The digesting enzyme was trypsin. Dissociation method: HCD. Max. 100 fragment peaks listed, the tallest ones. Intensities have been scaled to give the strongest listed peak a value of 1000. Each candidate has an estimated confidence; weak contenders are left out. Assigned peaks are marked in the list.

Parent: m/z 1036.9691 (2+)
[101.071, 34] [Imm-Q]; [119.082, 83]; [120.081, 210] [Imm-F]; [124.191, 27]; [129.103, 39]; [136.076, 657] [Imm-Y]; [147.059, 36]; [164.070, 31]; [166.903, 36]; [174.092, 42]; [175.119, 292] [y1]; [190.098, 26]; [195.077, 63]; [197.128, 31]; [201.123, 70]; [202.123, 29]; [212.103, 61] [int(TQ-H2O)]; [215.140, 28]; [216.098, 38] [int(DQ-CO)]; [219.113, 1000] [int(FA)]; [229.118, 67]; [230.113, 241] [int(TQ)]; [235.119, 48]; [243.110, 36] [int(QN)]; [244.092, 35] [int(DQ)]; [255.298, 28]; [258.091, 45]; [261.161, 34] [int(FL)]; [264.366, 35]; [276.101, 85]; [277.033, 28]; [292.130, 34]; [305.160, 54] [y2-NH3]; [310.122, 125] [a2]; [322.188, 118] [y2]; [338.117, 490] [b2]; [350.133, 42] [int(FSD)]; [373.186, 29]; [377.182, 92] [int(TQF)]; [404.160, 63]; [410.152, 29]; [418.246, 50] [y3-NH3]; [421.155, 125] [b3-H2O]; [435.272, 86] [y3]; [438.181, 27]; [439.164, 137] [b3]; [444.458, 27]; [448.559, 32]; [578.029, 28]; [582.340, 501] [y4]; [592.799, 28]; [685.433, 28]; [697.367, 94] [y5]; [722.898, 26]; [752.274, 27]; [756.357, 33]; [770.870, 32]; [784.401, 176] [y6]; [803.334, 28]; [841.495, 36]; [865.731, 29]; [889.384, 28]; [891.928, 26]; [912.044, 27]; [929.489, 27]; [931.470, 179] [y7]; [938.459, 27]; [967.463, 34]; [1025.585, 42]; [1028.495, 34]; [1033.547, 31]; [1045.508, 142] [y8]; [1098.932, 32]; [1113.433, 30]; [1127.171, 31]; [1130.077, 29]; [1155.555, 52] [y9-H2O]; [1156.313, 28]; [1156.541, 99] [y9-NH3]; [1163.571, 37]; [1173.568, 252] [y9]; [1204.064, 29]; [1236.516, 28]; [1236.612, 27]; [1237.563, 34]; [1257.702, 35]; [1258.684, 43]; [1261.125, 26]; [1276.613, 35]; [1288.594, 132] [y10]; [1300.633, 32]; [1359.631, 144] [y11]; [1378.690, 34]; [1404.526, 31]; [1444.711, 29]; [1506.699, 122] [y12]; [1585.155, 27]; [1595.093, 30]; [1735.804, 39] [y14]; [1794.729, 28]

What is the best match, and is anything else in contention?
1. (carb)-YMTQFADQNFSDFLFR (firm)